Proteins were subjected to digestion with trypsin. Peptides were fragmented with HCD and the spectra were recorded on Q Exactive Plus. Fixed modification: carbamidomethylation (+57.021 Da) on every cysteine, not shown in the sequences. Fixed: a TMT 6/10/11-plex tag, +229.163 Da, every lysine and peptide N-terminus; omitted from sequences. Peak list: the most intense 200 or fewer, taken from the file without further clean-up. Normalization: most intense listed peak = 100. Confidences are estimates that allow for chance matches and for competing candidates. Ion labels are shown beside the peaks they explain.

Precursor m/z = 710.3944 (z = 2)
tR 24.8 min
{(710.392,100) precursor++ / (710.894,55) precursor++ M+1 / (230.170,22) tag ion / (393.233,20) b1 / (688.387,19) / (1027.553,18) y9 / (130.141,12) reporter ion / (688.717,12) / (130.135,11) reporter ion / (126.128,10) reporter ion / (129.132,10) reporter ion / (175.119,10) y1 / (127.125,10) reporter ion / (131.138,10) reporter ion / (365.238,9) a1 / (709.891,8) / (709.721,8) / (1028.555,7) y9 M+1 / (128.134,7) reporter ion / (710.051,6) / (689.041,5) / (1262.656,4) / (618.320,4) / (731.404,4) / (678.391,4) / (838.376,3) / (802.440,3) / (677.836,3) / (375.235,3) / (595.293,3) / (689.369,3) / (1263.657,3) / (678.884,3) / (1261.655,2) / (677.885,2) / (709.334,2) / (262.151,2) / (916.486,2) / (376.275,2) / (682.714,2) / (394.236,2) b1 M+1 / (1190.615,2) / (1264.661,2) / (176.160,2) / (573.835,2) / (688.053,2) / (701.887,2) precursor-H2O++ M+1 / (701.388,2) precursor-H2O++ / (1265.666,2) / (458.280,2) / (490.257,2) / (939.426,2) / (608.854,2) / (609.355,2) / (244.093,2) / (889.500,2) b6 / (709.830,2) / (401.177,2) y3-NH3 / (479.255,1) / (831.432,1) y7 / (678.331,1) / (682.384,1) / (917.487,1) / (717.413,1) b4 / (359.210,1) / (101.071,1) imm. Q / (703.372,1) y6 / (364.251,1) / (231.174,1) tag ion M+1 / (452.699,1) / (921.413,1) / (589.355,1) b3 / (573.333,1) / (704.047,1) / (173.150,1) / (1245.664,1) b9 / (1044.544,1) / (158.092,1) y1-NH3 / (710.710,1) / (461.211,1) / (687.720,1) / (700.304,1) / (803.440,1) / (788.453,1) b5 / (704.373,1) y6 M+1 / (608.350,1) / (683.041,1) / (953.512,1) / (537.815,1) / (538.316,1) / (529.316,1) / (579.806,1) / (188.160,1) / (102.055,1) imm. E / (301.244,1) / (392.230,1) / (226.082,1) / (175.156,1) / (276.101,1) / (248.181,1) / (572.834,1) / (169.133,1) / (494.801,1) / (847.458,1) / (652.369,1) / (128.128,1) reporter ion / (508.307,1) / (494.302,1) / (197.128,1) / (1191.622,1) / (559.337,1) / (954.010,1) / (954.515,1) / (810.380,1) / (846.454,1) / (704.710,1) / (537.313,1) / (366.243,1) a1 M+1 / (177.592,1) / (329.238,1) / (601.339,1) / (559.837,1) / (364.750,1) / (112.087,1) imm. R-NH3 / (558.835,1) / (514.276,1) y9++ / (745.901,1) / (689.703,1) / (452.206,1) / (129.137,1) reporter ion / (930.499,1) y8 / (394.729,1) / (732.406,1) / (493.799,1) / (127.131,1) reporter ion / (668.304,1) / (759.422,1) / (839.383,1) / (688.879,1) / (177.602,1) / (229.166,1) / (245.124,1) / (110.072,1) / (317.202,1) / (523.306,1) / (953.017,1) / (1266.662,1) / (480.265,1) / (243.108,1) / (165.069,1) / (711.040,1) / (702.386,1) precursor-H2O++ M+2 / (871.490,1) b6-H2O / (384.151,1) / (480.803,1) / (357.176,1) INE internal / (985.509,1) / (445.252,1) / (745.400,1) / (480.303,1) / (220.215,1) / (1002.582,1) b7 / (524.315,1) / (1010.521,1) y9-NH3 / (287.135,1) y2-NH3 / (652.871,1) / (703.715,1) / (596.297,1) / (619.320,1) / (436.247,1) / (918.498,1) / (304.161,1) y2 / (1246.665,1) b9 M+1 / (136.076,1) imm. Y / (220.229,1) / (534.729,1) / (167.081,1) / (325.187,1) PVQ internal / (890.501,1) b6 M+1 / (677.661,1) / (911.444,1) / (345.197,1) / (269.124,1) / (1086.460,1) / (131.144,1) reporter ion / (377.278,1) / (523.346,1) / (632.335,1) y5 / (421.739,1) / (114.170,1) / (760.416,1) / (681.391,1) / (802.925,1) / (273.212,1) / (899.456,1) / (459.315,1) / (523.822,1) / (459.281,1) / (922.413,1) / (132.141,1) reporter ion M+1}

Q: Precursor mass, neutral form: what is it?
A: That works out to 1418.774 Da: (m/z − 1.00728) × 2.

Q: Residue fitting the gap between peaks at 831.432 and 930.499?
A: With a residue mass of 99.068, valine (V) matches the gap of 99.067.

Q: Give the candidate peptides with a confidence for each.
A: YPVQATINER
Match probability: 0.99

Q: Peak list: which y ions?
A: y1, y2, y5, y6, y7, y8 and y9.

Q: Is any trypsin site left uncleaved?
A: No.